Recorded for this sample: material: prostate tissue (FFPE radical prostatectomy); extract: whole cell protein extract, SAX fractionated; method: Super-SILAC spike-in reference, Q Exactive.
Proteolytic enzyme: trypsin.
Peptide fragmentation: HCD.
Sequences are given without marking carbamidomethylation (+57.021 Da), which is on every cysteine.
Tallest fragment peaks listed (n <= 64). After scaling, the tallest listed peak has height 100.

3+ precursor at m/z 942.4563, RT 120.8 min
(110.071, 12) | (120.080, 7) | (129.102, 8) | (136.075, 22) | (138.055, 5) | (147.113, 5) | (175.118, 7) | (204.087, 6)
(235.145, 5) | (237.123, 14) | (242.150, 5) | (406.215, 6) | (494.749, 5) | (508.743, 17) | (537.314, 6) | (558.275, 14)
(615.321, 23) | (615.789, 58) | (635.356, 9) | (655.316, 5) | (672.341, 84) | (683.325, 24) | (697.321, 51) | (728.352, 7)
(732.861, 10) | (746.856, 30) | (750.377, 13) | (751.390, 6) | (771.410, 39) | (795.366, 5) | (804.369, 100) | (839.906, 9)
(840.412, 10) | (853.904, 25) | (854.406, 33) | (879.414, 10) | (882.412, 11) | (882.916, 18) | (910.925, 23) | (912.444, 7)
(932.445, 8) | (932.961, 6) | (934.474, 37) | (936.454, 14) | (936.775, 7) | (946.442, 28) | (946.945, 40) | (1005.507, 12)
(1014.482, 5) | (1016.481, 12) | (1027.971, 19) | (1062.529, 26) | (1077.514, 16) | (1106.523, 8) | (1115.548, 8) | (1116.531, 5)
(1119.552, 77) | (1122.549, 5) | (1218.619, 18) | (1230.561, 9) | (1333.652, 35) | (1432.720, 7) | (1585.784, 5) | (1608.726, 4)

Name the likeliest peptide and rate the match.
TYTIRN(+0.98)EHVDYVDVGGAYVGPTQNR
Posterior probability: 99%

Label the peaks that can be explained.
175.118 y1 | 615.321 y5 | 672.341 y6 | 771.410 y7 | 934.474 y8 | 1005.507 y9 | 1062.529 y10 | 1119.552 y11 | 1218.619 y12 | 1333.652 y13 | 1432.720 y14 | 635.356 b5 | 750.377 b6 | 879.414 b7 | 1016.481 b8 | 508.743 b8++ | 1115.548 b9 | 558.275 b9++ | 1230.561 b10 | 615.789 b10++ | 697.321 b11++ | 746.856 b12++ | 804.369 b13++ | 853.904 b14++ | 882.412 b15++ | 910.925 b16++ | 946.442 b17++ | 1027.971 b18++ | 1077.514 b19++ | 655.316 y6-NH3 | 494.749 y9-NH3++ | 795.366 b13-H2O++ | 237.123 a2 | 936.454 prec-H2O+++ | 936.775 prec-NH3+++ | 110.071 immonium H | 136.075 immonium Y | 854.406 b14++ isotope | 882.916 b15++ isotope | 946.945 b17++ isotope